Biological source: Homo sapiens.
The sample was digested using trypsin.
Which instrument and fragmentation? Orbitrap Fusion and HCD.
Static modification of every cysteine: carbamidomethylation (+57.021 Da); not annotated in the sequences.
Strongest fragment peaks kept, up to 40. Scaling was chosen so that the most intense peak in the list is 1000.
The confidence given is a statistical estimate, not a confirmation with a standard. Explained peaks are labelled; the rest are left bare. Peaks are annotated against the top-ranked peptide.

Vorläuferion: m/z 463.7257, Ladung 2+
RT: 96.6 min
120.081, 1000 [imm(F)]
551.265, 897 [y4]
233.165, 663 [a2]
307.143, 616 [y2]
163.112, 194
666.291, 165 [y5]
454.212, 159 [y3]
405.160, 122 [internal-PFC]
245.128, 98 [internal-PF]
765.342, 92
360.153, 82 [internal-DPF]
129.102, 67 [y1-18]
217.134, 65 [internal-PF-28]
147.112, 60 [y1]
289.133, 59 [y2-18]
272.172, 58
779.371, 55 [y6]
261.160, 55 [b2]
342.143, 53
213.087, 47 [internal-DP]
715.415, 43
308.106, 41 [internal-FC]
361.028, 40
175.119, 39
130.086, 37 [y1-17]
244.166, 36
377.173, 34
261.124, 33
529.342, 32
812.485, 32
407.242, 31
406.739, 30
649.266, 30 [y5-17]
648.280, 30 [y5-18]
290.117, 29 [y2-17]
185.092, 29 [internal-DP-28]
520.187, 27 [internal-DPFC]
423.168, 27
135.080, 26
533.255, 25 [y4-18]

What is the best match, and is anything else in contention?
- FIDPFCK (prob. 99%)

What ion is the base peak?
The signal at m/z 120.081 is annotated imm(F): the immonium ion of phenylalanine.

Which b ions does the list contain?
b2.

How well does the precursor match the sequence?
Theory gives m/z 463.7257; the error is then +0.1 ppm.

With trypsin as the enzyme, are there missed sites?
No, none.